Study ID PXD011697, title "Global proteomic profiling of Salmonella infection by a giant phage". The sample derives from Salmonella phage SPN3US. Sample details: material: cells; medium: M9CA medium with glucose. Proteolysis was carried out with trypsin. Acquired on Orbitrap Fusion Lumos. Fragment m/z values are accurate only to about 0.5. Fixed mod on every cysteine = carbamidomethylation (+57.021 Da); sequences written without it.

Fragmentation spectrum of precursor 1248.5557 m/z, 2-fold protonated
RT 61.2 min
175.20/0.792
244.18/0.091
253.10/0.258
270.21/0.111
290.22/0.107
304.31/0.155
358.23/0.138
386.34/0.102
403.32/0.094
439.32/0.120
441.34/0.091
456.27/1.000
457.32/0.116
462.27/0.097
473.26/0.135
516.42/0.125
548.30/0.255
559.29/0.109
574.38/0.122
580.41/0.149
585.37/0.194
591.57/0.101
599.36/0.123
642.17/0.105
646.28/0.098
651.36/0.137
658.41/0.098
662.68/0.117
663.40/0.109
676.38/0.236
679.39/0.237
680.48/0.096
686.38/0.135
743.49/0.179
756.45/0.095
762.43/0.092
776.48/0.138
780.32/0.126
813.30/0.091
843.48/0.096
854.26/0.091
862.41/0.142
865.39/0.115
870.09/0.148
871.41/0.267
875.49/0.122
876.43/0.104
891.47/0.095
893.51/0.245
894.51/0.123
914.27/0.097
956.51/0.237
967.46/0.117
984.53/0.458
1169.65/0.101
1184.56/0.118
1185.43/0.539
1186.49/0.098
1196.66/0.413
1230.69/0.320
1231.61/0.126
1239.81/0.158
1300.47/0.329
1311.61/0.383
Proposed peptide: LRADETGQLPDDCYGECIVER [firm]
PTMs: only the fixed ones | Formula: C102H162N30O39S2 | Precursor error: -3.5 ppm | Share of listed intensity explained: 58%
Fragment annotation:
175.20,y1
304.31,y2
403.32,y3
516.42,y4
676.38,y5
862.41,y7
1185.43,y9
1300.47,y10
270.21,b2
456.27,b4
585.37,b5
686.38,b6
743.49,b7
871.41,b8
984.53,b9
1196.66,b11
1311.61,b12
253.10,b2-NH3
439.32,b4-NH3
967.46,b9-NH3
658.41,a6
843.48,a8
956.51,a9 or y16^2
1239.81,parent-H2O^2
457.32,b4 iso1
1186.49,y9 iso1